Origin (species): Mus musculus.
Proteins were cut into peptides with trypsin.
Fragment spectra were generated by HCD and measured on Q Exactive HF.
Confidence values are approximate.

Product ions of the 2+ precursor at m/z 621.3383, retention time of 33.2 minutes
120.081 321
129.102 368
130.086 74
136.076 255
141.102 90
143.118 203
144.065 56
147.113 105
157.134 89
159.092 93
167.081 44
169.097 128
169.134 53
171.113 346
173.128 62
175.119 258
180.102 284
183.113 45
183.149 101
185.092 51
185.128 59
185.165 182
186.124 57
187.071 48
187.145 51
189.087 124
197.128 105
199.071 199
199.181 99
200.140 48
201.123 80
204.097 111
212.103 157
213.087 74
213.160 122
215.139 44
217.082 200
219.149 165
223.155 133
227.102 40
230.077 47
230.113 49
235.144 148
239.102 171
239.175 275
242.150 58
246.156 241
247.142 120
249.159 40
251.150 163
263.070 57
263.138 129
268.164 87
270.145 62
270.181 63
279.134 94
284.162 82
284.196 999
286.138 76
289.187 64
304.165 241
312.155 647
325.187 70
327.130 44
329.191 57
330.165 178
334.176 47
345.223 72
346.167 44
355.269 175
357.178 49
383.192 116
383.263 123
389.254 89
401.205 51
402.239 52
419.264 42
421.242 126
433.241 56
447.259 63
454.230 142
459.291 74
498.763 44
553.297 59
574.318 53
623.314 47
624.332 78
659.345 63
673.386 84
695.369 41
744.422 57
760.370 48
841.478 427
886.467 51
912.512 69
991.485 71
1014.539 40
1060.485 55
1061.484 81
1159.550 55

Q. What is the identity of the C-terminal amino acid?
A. It is lysine (K).

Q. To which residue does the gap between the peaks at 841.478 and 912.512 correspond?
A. A difference of 71.034 is observed; it matches alanine (A), residue mass 71.037.

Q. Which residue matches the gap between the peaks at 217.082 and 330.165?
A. Here the gap is 113.083, a match for leucine or isoleucine (L/I) with its residue mass of 113.084.

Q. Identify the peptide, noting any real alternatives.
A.
#1 DTLAPAVDAVAAK | 0.99

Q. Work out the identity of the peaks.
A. b3-H2O = 312.155, y9 = 841.478, y1-H2O = 129.102, b2 = 217.082, b2-H2O = 199.071, b3 = 330.165, int PAVDA = 454.230, y9^2 = 421.242, a2 = 189.087, b4-H2O = 383.192, y1 = 147.113, int PAV = 268.164, y7 = 673.386, y2-NH3 = 201.123, int AVD = 286.138, y1-NH3 = 130.086, y5 = 459.291, y10 = 912.512, y3 = 289.187, int PAVDAV = 553.297, int AVA = 242.150, y8 = 744.422, y6 = 574.318, b4 = 401.205, int AVDA = 357.178, y2-H2O = 200.140

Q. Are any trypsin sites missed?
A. It has none.

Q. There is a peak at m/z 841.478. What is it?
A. The peak at m/z 841.478 is the ion y9, which here means the last 9 residues (PAVDAVAAK), charge 1+.